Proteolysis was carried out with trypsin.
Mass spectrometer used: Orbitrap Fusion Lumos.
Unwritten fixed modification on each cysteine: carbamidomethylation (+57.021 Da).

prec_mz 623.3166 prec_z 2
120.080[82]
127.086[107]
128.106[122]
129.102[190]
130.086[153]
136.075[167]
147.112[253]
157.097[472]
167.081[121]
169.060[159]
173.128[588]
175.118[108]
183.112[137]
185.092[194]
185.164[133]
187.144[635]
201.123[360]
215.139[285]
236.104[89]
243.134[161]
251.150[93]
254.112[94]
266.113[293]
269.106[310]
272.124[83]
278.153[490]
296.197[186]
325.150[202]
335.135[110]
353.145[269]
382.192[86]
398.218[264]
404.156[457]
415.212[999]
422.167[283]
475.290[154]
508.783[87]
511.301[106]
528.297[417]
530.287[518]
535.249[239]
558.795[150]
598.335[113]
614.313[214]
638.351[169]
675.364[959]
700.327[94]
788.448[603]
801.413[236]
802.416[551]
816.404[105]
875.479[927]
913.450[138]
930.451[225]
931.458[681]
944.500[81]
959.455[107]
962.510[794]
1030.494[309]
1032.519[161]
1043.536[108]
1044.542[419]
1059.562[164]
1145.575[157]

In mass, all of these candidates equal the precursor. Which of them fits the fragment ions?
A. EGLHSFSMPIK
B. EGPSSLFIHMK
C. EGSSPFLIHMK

B = EGPSSLFIHMK.

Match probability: 99%
Peak labels:
mz,ion
120.080,imm F
129.102,y1-H2O
130.086,y1-NH3
147.112,y1
157.097,internal PS-CO
167.081,internal PS-H2O
169.060,b2-H2O
185.092,internal PS
251.150,internal IH
254.112,internal PSS-H2O
266.113,b3-H2O
269.106,internal HM
272.124,internal PSS
278.153,y2
353.145,b4-H2O
382.192,internal IHM
398.218,internal FIH
415.212,y3
511.301,internal LFIH
528.297,y4
530.287,y9²⁺
558.795,y10²⁺
614.313,prec-H2O²⁺
675.364,y5
700.327,b7-H2O
788.448,y6
875.479,y7
944.500,y8-H2O
962.510,y8
1059.562,y9
Likely also present: VTIEYYSQLK (2+, m/z 622.33): b2 201.123, y4 475.290, y5 638.351, y6 801.413, y7 930.451, y8 1043.536